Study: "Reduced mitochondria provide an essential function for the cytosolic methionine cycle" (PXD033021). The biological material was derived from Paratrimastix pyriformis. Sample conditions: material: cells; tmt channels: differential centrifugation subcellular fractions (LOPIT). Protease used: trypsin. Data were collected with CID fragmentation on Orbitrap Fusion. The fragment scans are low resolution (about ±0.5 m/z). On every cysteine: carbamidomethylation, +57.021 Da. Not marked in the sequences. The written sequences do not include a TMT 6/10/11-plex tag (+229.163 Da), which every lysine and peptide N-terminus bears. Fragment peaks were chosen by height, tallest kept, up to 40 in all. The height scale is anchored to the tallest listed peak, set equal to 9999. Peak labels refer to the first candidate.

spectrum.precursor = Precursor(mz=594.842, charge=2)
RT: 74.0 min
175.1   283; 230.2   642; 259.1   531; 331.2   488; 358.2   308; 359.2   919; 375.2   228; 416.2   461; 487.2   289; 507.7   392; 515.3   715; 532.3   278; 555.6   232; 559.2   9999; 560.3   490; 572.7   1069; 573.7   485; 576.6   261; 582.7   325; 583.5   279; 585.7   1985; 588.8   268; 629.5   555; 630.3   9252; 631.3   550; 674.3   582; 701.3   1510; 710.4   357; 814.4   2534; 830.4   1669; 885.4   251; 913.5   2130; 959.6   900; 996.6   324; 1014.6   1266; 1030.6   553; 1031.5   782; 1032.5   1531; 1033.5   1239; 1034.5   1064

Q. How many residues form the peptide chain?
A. 9 residues in total.

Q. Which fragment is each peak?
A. 175.1 y1, 375.2 y3, 559.2 y5, 674.3 y6, 830.4 y8, 359.2 b1, 416.2 b2, 515.3 b3, 630.3 b4, 701.3 b5, 814.4 b6, 913.5 b7, 1014.6 b8, 259.1 y2-17, 358.2 y3-17, 996.6 b8-18, 331.2 a1, 487.2 a3, 885.4 a7, 585.7 precursor-18^2, 560.3 y5 iso1, 631.3 b4 iso1

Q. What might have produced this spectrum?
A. EGVDALVTR
How sure: 0.99

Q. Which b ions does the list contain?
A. b1, b2, b3, b4, b5, b6, b7 and b8.

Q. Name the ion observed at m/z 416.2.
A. That's b2 at m/z 416.2, in other words the first 2 residues (EG), charge 1+.

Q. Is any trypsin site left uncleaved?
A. Count: 0.